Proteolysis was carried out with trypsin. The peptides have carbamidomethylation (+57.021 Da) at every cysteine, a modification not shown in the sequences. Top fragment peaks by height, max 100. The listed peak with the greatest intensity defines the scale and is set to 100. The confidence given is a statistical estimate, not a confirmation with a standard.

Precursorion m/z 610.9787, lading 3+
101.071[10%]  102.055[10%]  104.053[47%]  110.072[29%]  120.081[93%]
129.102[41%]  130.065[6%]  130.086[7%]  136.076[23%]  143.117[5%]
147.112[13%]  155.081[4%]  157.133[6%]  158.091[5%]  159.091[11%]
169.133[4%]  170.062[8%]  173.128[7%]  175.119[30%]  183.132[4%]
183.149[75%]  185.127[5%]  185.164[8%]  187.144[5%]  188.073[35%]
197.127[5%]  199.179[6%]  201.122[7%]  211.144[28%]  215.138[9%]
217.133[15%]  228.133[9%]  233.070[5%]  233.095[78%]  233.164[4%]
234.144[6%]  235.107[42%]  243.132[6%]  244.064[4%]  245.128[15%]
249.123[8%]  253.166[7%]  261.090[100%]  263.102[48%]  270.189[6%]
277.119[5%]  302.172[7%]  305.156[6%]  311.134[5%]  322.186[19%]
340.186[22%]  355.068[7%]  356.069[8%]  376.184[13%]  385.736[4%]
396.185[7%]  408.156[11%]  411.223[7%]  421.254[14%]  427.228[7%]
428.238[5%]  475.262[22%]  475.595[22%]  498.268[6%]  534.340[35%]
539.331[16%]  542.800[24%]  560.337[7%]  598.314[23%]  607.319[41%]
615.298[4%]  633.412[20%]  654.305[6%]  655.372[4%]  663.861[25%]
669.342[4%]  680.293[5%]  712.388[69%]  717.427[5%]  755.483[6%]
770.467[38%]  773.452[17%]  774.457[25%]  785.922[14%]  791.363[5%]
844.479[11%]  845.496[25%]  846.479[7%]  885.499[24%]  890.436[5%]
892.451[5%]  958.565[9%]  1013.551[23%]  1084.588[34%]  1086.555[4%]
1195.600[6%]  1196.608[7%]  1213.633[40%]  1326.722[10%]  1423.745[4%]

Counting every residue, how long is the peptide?
Residue count: 15.

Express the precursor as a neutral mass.
That works out to 1829.914 Da: (m/z − 1.00728) × 3.

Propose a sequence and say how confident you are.
MEFPIEAQDHVLVFR (99%)

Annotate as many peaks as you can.
175.12 y(1)
322.19 y(2)
421.25 y(3)
534.34 y(4)
633.41 y(5)
770.47 y(6)
385.74 y(6)^2
885.50 y(7)
1013.55 y(8)
1084.59 y(9)
542.80 y(9)^2
1213.63 y(10)
607.32 y(10)^2
1326.72 y(11)
663.86 y(11)^2
712.39 y(12)^2
475.26 y(12)^3
785.92 y(13)^2
261.09 b(2)
408.16 b(3)
158.09 y(1)-NH3
305.16 y(2)-NH3
498.27 y(8)-H2O^2
1196.61 y(10)-NH3
598.31 y(10)-H2O^2
233.10 a(2)
183.15 int(PI-CO)
211.14 int(PI)
215.14 int(IE-CO)
217.13 int(FP-CO)
243.13 int(IE)
245.13 int(FP)
249.12 int(EF-CO)
277.12 int(EF)
340.19 int(PIE)
411.22 int(PIEA)
654.31 int(PIEAQD)
101.07 imm(Q)
102.06 imm(E)
104.05 imm(M)
110.07 imm(H)
120.08 imm(F)
475.60 y(12)^3 M+1